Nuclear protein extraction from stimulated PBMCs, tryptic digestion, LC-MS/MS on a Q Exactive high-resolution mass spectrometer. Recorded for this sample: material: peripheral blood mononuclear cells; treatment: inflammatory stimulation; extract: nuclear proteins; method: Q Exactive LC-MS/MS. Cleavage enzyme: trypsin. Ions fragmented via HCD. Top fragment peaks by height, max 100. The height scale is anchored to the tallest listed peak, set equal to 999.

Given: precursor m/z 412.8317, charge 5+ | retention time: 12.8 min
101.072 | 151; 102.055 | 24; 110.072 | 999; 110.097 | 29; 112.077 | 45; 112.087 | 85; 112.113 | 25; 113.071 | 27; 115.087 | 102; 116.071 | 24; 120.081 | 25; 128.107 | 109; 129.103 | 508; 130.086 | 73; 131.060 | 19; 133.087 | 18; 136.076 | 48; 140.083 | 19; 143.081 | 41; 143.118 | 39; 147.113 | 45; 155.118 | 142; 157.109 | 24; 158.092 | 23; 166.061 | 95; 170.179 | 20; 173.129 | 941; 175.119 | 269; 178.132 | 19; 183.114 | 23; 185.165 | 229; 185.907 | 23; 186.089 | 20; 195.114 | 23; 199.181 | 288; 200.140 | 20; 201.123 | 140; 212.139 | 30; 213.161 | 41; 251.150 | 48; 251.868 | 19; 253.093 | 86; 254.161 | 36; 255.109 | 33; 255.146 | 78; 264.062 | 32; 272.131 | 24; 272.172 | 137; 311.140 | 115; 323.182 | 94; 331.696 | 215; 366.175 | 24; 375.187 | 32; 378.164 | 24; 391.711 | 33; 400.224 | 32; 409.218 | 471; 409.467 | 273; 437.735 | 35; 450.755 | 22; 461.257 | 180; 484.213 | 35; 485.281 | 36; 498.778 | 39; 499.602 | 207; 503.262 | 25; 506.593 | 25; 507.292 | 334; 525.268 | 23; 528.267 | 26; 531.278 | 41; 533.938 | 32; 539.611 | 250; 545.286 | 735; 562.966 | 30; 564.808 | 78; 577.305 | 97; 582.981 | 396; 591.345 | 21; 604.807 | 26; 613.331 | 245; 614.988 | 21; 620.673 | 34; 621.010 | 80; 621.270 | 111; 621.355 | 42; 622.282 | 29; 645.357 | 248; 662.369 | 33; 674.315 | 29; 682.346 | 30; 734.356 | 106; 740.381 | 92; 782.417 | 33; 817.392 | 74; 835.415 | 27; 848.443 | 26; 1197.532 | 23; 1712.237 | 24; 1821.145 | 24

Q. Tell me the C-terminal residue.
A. Arginine, R.

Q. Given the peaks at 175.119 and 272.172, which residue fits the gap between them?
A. The spacing of 97.053 matches proline (P), whose residue mass is 97.053.

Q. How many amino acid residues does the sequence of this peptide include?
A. 17 residues long.

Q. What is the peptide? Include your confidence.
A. {"TVIIHDRPDITHPRHPR": "99%"}

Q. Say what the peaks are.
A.
imm(H): 110.072
a2: 173.129
y13^3+: 545.286
y10^3+: 409.218
y14^3+: 582.981
y8^2+: 507.292
y1: 175.119
y5-NH3: 645.357
y10^2+: 613.331
VI-CO internal: 185.165
y5^2+: 331.696
y12^3+: 499.602
y11^3+: 461.257
b2: 201.123
y2: 272.172
y5-NH3^2+: 323.182
y12-NH3^2+: 740.381
HD internal: 253.093
imm(R-NH3): 112.087
y2-NH3: 255.146
y9^2+: 564.808
IH internal: 251.150
VI internal: 213.161
y8-NH3^2+: 498.778
y2-H2O: 254.161
DRPD internal: 484.213
y15^3+: 620.673
y6-NH3: 782.417
y6-NH3^2+: 391.711
y6^2+: 400.224
IHD internal: 366.175
y1-H2O: 157.109
b2-H2O: 183.114
y1-NH3: 158.092
y7^2+: 450.755

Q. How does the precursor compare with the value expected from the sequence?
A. Calculation gives m/z 412.8310, hence an error of +1.6 ppm.

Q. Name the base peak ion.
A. Assignment for m/z 110.072: imm(H), i.e. the immonium ion of histidine.

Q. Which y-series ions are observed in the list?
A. y1, y2, y5, y6, y7, y8, y9, y10, y11, y12, y13, y14 and y15.

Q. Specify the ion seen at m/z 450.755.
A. The ion y7^2+ gives the peak at m/z 450.755; it corresponds to the last 7 residues (THPRHPR), charge 2+.